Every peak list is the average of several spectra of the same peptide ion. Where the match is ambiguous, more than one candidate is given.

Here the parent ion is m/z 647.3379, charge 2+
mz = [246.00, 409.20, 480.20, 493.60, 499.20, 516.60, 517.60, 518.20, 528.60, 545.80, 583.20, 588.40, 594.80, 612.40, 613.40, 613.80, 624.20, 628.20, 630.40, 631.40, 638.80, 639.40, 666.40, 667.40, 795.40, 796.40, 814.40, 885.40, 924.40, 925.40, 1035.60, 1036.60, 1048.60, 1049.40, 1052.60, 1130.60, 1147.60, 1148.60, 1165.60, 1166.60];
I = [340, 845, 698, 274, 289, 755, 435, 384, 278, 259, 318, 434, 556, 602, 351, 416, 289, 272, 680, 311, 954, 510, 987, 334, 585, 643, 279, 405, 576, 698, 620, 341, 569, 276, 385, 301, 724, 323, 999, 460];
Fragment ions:
y10: 1165.60
y6: 666.40
y3: 409.20
b10: 1147.60
y4: 480.20
b7-H2O: 796.40
y7: 795.40
y8: 924.40
b9: 1048.60
y10 13C: 1166.60
b8: 885.40
y9: 1052.60
y6 13C: 667.40
b10 13C: 1148.60
b4: 499.20
b7: 814.40
b9 13C: 1049.40
b5: 628.20
Top hit: KLQEEGEAYVK
Confidence: secure
Competing matches: none
Mods: none | Calculated monoisotopic mass: 1292.6612 Da | Explained intensity: 49% | Bonds covered: 9 of 10 | Residues the ladder does not order: G6-E7

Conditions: Sample: Danio rerio. Fragmentation was carried out by CID. Low-resolution MS/MS; allow 0.5 m/z on fragment masses.